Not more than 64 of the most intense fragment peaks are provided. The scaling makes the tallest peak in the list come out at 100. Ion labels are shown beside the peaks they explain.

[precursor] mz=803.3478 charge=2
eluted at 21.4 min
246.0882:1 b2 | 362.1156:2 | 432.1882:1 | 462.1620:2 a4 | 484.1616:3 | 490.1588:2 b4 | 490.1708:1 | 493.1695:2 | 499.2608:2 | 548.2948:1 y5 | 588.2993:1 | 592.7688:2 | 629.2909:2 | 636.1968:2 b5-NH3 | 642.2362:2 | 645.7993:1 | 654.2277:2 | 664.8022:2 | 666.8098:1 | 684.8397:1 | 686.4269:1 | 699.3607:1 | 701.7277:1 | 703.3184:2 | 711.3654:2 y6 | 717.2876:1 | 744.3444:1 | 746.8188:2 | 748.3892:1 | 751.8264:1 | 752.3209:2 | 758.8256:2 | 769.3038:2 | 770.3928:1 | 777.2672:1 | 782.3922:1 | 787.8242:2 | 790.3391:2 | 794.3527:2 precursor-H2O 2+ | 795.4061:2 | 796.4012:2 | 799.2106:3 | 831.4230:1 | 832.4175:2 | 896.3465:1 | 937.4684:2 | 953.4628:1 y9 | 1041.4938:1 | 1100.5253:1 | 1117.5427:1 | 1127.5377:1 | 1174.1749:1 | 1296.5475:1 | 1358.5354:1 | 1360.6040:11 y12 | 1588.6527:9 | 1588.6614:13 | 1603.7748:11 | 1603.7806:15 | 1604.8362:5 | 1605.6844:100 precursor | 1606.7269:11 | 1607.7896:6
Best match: NMDEYNAGYDASKK (confidence 90%)
Modified residues: none | Matched intensity: 47% | Backbone bonds with an ion: 5 of 13 | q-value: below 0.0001 | Stretches of unproven order: N1-M2, D3-E4, N6-G8, D10-K14

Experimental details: The biological material was derived from Chryseobacterium nematophagum. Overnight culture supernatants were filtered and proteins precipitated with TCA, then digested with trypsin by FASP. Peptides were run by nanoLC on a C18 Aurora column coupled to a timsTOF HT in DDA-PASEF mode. Sample conditions: material: culture supernatant (secreted proteins); genotype: wild type; time: overnight culture; extract: TCA precipitation. The proteins were cleaved with trypsin. The instrument in this experiment was timsTOF HT.